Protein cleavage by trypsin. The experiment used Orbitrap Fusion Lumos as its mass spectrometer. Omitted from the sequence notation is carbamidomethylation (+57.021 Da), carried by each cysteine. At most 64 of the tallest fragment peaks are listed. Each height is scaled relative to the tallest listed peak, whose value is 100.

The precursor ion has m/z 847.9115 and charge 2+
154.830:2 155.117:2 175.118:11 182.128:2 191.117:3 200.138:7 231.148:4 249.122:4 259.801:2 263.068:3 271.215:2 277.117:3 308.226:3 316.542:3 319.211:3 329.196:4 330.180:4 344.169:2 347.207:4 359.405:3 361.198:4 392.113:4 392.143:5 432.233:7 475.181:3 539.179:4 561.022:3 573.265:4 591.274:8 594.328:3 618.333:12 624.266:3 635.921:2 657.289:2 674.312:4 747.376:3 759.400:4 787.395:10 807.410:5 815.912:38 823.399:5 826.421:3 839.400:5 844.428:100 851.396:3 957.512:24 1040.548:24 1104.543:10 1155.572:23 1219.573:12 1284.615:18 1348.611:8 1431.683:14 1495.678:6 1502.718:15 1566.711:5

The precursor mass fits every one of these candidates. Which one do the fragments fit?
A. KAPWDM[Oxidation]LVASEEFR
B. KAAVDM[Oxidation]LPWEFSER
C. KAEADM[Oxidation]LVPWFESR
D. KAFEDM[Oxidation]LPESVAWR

D, i.e. KAFEDM[Oxidation]LPESVAWR. Count of matched b and y ions: 4 for A, 4 for B, 4 for C and 16 for D.

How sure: 99%
Assignments:
175.118,y1
361.198,y2
432.233,y3
618.333,y5
747.376,y6
844.428,y7
957.512,y8
1104.543,y9
1219.573,y10
1348.611,y11
1495.678,y12
1566.711,y13
200.138,b2
347.207,b3
591.274,b5
851.396,b7
344.169,y2-NH3
826.421,y7-H2O
1040.548,y9-CH4SO
1155.572,y10-CH4SO
1284.615,y11-CH4SO
1431.683,y12-CH4SO
1502.718,y13-CH4SO
182.128,b2-H2O
329.196,b3-H2O
330.180,b3-NH3
573.265,b5-H2O
674.312,b6-CH4SO
787.395,b7-CH4SO
319.211,a3
823.399,a7
815.912,precursor-CH4SO++
839.400,precursor-NH3++
249.122,int FE-CO
263.068,int DM[Oxidation]
277.117,int FE
392.113,int EDM[Oxidation]
392.143,int FED
539.179,int FEDM[Oxidation]